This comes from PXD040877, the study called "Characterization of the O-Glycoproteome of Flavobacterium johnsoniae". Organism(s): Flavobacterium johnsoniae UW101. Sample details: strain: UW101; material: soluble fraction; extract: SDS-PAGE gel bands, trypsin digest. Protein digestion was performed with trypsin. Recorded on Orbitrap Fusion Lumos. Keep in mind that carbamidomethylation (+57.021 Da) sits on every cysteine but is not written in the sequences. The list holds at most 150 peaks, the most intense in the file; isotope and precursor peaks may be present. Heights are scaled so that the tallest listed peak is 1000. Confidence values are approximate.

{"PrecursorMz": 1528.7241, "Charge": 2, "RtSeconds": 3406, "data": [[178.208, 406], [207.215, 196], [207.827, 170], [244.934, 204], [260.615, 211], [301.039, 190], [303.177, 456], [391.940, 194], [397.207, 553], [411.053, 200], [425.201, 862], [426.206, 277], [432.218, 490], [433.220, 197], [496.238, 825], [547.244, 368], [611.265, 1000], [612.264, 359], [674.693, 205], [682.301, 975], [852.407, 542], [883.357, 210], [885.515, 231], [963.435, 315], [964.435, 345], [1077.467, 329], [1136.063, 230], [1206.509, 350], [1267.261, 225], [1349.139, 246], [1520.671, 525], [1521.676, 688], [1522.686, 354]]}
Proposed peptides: {"(pyro)-QEALADALGITQQTISNIENSETVDEQR": 0.90}
Monoisotopic mass: 3055.4582 Da | Matched intensity: 76% | Bonds covered: 12 of 27 | Taxon: Flavobacterium johnsoniae
What each peak is: [(303.177, "y2"), (397.207, "a4"), (425.201, "b4"), (426.206, "b4 isotope"), (432.218, "y3"), (433.220, "y3 isotope"), (496.238, "b5"), (547.244, "y4"), (611.265, "b6"), (612.264, "b6 isotope"), (682.301, "b7"), (852.407, "b9"), (963.435, "y8"), (964.435, "y8 isotope"), (1077.467, "y9"), (1206.509, "y10"), (1520.671, "y13"), (1521.676, "y13 isotope"), (1522.686, "y13 2nd isotope")]